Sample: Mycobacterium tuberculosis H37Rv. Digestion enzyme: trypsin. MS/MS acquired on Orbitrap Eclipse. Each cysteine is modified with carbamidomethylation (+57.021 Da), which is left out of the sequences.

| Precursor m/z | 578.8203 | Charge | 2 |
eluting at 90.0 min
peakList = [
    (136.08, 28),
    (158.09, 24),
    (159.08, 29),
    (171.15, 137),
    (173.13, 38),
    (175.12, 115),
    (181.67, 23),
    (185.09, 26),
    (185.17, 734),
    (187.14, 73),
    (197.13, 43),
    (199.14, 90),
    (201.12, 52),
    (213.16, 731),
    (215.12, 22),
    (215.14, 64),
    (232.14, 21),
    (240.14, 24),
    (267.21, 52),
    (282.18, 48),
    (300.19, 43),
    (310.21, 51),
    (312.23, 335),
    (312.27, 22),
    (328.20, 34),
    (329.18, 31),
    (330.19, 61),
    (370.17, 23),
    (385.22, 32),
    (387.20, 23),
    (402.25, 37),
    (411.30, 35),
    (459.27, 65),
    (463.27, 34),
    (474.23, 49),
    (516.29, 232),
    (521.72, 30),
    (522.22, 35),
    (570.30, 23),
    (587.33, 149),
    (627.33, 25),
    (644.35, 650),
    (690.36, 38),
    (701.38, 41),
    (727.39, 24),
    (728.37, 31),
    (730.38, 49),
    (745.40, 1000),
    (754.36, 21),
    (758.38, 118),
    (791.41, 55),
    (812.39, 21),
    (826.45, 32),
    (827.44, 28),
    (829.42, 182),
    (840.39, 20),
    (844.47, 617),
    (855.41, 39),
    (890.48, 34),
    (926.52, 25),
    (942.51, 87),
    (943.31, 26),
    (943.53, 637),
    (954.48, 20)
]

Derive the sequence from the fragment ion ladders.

The precursor has m/z 578.8203 and charge 2+, which gives a neutral mass of 1155.626 Da.

Stepping through the y ions from the C-terminus, beginning from water plus a proton (19.018):
y1 175.12: +156.10 = R
y3 387.20: +212.08 = possibly D + P
y4 474.23: +87.03 = S
y5 587.33: +113.10 = L/I
y6 644.35: +57.02 = G
y7 758.38: +114.03 = N
y8 829.42: +71.04 = A
y9 942.51: +113.09 = L/I
What remains between the final y ion and the whole peptide (MH+)? 214.12 = possibly L/I + T

What the steps support is <214.12>LANGLS<212.08>R; they leave the rest open. Leu and Ile weigh the same, so both are written L.

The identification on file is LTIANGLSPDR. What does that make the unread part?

LT accounts for the 214.12 gap (calc. 214.132).
PD accounts for the 212.08 gap (calc. 212.080).
Peptide mass: 1155.625 Da (calculated).

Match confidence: very high
Fragment ions: 158.09 [y1-NH3]; 175.12 [y1]; 187.14 [a2]; 197.13 [b2-H2O]; 215.14 [b2]; 310.21 [b3-H2O]; 370.17 [y3-NH3]; 387.20 [y3]; 474.23 [y4]; 587.33 [y5]; 644.35 [y6]; 758.38 [y7]; 812.39 [y8-NH3]; 829.42 [y8]; 942.51 [y9]